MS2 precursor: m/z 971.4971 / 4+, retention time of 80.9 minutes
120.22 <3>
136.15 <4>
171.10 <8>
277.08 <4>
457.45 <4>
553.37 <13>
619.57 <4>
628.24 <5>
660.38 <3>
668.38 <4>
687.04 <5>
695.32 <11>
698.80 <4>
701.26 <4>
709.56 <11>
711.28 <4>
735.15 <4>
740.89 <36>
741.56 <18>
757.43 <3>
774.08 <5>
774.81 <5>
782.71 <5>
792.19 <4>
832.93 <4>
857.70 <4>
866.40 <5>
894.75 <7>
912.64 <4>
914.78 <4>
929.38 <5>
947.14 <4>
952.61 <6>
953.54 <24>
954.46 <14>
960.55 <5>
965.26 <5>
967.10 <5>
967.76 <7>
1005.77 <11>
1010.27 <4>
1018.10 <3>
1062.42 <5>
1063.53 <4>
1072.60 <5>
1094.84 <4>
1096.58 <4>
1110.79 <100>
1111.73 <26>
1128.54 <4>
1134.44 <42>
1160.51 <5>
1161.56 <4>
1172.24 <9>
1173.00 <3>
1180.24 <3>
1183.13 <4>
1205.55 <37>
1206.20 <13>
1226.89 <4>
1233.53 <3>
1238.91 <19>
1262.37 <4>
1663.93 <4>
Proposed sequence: VAVTLANGERQDYFVPLAVEEGREDETLLDHAVAR
ID confidence: highly likely
Modified residues: none
Elemental formula: C169H268N48O57
Intensity explained: 41%
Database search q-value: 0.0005
Source protein: Maltokinase (treS, A0A1S1P8L9)
Position in protein: 629-663
Taxon: Methylorubrum extorquens
Observed mass: 3881.959 Da
Order not shown by the fragments: V1-A2, T4-V15, A18-T27, H31-R35
Annotated peaks: 120.22 [imm F], 136.15 [imm Y], 171.10 [b(2)], 553.37 [y(5)], 668.38 [y(6)], 709.56 [b(13)²⁺ or b(8)-NH3], 740.89 [y(20)³⁺], 894.75 [y(8)], 967.10 [precursor-H2O⁴⁺], 1005.77 [y(18)²⁺], 1062.42 [y(19)²⁺], 1110.79 [y(20)²⁺], 1205.55 [y(32)³⁺], 1663.93 [b(15)]

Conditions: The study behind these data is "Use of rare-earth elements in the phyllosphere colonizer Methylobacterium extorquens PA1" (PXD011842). The sample is from Methylorubrum extorquens PA1. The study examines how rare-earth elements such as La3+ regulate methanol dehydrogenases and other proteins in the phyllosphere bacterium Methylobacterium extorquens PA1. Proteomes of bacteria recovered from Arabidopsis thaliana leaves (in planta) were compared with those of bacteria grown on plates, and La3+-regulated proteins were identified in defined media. Sample conditions: strain: PA1; material: bacterial cells. Cleaved with trypsin. MS/MS on Orbitrap Fusion, fragmentation by HCD. Fragment tolerance: 0.5 m/z.